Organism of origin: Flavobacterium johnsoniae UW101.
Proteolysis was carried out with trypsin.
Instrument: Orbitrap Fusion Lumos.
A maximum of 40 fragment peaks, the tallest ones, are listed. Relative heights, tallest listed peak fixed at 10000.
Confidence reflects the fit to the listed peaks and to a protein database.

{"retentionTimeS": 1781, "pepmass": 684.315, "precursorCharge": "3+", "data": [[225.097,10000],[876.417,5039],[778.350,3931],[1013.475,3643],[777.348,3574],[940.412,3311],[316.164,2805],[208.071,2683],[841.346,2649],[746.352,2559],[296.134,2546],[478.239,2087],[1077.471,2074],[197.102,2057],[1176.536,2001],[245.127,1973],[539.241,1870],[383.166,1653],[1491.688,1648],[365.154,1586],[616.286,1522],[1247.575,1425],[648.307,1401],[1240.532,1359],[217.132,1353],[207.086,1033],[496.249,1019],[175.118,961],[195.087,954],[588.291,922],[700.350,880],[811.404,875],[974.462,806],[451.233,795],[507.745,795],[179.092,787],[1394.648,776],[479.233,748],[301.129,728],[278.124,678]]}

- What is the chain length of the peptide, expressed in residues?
  17 residues in total.

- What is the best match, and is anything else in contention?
  SHASIPFAYHVEENM[Oxidation]FR (confidence 0.99)

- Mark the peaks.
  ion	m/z
y1	175.118
y6	841.346
y7	940.412
y8	1077.471
y8++	539.241
y9	1240.532
y12++	778.350
b2	225.097
b3	296.134
b4	383.166
b5	496.249
b8	811.404
b9	974.462
y5-CH4SO	648.307
y6-CH4SO	777.348
y7-CH4SO	876.417
y8-CH4SO	1013.475
y9-CH4SO	1176.536
y10-CH4SO	1247.575
y11-CH4SO	1394.648
y12-CH4SO	1491.688
y12-CH4SO++	746.352
b2-H2O	207.086
b3-H2O	278.124
b4-H2O	365.154
b5-H2O	478.239
a2	197.102
internal PF-CO	217.132
internal PF	245.127
internal YH	301.129
internal PFA	316.164
internal PFAYH	616.286

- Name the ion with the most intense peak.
  The peak at m/z 225.097 is b2: the first 2 residues (SH), charge 1+.